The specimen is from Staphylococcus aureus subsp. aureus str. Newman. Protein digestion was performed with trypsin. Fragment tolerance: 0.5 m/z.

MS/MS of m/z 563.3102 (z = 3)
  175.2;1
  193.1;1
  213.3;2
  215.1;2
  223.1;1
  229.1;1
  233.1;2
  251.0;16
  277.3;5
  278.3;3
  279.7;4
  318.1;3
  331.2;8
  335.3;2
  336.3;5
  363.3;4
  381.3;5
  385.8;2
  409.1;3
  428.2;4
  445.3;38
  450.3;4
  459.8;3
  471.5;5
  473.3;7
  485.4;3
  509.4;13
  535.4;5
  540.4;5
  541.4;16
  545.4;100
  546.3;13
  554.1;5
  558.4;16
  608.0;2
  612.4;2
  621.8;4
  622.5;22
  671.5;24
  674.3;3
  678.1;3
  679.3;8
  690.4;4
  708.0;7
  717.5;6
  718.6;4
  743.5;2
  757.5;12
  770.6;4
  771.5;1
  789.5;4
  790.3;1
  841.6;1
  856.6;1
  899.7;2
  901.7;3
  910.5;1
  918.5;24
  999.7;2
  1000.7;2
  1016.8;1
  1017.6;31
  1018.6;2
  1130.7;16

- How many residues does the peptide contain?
  14 residues.

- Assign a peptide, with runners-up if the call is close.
  WFLQDVEVLINGVR
ID confidence: 99%
Next best: n/a

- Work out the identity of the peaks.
  175.2 y1, 331.2 y3, 336.3 y6++, 385.8 y7++, 445.3 y4, 450.3 y8++, 459.8 b7++, 509.4 b8++, 540.4 y5-H2O, 541.4 y5-NH3, 558.4 y5, 622.5 b10++, 671.5 y6, 678.1 y12++, 690.4 b5, 708.0 b12++, 757.5 b13++, 770.6 y7, 789.5 b6, 899.7 y8, 918.5 b7, 1017.6 b8, 1018.6 b8 13C, 1130.7 b9